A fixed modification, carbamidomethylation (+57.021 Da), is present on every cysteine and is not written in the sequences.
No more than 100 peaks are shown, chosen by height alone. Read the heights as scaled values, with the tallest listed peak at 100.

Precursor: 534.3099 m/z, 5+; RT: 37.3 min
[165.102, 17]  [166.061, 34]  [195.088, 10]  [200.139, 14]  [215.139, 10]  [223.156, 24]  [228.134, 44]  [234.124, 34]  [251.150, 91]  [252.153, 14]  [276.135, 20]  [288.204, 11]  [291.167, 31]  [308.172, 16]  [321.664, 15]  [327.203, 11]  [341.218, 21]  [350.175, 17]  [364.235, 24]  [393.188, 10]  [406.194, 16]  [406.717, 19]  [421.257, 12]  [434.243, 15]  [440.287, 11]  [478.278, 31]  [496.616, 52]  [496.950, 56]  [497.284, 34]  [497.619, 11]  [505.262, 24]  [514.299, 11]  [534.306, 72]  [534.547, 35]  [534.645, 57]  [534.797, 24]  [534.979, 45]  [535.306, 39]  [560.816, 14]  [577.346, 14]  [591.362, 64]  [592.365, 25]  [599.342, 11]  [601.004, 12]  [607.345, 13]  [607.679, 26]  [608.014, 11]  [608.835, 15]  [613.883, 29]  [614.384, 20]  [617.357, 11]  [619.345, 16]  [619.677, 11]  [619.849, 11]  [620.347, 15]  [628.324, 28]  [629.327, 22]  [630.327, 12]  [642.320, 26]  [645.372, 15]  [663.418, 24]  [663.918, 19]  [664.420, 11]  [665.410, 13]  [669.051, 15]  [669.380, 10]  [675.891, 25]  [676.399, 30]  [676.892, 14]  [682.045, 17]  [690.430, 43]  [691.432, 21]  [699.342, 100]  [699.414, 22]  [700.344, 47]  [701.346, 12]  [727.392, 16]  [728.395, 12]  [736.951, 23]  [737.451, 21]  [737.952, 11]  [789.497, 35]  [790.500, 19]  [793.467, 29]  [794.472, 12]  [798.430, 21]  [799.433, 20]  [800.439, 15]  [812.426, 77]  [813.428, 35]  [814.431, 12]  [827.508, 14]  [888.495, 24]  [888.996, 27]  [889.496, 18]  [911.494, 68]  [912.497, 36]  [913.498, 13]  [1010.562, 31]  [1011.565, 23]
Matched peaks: [(200.139, "a2"), (228.134, "b2"), (288.204, "y2"), (514.299, "y4"), (534.306, "prec⁵⁺"), (577.346, "b5-NH3"), (613.883, "y11²⁺"), (614.384, "y11²⁺+i"), (663.418, "y12²⁺"), (663.918, "y12²⁺+i"), (664.420, "y12²⁺+2i"), (665.410, "b6"), (699.414, "y6"), (736.951, "y13²⁺"), (737.451, "y13²⁺+i"), (737.952, "y13²⁺+2i"), (793.467, "b8"), (794.472, "b8+i"), (827.508, "y7"), (888.495, "y16²⁺"), (888.996, "y16²⁺+i"), (889.496, "y16²⁺+2i")]
Candidates:
  LNRLPAAGVGDMFVATVKKGKPELR (high, 99%)
Mods: none
Elemental formula: C119H203N35O32S
Intensity explained: 19%
Bond coverage: 11 of 24
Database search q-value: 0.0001
From protein: Large ribosomal subunit protein uL14 (RpL23, P48159)
Taxon: Drosophila melanogaster
Neutral mass: 2666.513 Da
Probable second peptide in the scan: FQMKKVLCLSVAVGHVGMK/4 at m/z 533.79, with b2 276.135, y4 434.243, y6 628.324, y7 727.392, y8 798.430

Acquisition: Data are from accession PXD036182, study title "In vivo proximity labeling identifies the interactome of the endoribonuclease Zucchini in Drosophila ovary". The sample is from Drosophila melanogaster. Conditions of this sample: material: ovary; genotype: transgenic Zucchini-TurboID; treatment: bait: Zucchini-TurboID; extract: streptavidin-enriched biotinylated peptides. For digestion, trypsin was used. MS/MS on Orbitrap Eclipse, fragmentation by HCD.